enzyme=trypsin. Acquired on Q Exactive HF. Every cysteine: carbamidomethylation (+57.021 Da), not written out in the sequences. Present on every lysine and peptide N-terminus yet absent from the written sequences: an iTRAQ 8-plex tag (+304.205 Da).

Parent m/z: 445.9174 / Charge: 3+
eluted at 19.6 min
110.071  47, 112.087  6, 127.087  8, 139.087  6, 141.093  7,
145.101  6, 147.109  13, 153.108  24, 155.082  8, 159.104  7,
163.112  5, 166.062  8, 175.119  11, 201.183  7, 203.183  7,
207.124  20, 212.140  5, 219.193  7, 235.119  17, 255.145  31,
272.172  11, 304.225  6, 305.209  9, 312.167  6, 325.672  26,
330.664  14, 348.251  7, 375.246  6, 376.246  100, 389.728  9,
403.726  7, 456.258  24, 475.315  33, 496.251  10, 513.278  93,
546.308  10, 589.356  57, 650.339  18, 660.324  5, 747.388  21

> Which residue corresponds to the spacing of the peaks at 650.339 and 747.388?
The distance between the peaks is 97.049, which fits the residue mass of proline (P), 97.053.

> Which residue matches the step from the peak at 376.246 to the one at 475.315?
The two peaks differ by 99.069; this matches valine (V), residue mass 99.068.

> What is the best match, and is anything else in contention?
AVNPHGPSPR (near certain)

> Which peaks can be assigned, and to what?
b1	376.25
y5	513.28
b3	589.36
imm H	110.07
b2	475.32
y2-NH3	255.15
y6++	325.67
y4	456.26
y7	747.39
int. PH-CO	207.12
y6	650.34
int. PH	235.12
y2	272.17
y1	175.12
y5-NH3	496.25
int. GP-CO	127.09
int. GP	155.08
a1	348.25
b5-NH3++	403.73
imm R-NH3	112.09